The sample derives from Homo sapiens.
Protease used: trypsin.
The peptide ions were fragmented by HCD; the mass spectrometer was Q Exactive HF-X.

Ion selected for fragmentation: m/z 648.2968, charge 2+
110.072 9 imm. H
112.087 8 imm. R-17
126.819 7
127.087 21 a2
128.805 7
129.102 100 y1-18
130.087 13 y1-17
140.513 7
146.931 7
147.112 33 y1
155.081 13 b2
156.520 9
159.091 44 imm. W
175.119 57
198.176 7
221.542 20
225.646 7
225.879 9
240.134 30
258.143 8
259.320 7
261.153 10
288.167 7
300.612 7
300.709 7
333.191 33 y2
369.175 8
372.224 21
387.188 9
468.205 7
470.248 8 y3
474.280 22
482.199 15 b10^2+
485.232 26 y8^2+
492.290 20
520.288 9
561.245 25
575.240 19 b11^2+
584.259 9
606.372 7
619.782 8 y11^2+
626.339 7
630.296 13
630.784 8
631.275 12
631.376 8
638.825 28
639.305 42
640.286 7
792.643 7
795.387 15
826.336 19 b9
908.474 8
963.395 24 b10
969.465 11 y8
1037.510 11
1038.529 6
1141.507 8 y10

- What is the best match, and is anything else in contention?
  GPGDGGNRDHWK (99%)

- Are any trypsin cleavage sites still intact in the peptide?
  Missed after R8; count 1.

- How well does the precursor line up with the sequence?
  Computed m/z 648.2974, giving -1.0 ppm error.

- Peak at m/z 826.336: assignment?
  The signal at m/z 826.336 is annotated b9: the first 9 residues (GPGDGGNRD), charge 1+.